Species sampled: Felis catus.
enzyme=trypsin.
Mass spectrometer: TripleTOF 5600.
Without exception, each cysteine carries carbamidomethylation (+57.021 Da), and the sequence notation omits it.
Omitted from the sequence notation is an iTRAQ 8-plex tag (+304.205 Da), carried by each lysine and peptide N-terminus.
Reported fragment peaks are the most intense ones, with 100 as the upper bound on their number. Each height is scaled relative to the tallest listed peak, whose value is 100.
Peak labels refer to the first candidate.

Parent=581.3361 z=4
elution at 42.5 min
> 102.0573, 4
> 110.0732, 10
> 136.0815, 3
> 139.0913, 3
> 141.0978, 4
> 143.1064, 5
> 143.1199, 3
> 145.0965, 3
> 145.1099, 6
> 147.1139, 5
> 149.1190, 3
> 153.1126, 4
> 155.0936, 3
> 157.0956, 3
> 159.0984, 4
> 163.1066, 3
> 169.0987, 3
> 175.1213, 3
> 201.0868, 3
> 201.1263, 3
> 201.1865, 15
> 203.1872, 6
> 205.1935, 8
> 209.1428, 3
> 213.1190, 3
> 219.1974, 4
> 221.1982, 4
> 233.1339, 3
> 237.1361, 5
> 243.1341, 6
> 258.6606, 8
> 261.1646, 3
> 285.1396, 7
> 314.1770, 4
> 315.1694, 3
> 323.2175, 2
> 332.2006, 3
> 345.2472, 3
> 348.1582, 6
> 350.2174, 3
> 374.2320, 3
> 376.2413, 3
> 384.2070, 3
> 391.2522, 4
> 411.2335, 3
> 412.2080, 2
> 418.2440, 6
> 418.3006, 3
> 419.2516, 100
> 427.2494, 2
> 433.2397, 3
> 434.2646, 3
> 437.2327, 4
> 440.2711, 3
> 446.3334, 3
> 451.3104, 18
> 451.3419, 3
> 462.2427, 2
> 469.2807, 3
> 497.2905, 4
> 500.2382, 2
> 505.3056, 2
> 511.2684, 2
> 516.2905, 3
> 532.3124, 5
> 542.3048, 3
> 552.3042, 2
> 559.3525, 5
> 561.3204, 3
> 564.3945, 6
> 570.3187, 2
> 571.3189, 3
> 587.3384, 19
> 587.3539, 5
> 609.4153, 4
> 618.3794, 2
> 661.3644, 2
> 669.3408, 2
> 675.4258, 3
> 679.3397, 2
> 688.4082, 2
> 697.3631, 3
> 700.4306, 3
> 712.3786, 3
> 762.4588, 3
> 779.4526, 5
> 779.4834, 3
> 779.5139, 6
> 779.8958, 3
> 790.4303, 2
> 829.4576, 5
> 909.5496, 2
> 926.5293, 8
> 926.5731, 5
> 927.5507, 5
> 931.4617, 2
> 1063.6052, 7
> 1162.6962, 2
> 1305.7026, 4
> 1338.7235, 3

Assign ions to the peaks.
imm H = 110.07 | internal LVH = 350.22 | a1 = 391.25 | b1 = 419.25 | y1 = 451.31 | y6²⁺ = 532.31 | a3 = 559.35 | y2 = 564.39 | b3-NH3 = 570.32 | b3 = 587.34 | y3-NH3 = 675.43 | b4 = 700.43 | y4-NH3 = 762.46 | y4 = 779.48 | b5 = 829.46 | y5-NH3 = 909.55 | y5 = 926.57 | y6 = 1063.61 | y7 = 1162.70

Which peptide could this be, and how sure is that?
NPALEAFLVHFSQLK (0.99)

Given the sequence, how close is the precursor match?
The theoretical m/z is 581.3412, which gives an error of -8.8 ppm.

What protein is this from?
Torsin 1A interacting protein 2 (TOR1AIP2, A0ABI7WEF1), residues 251 to 265.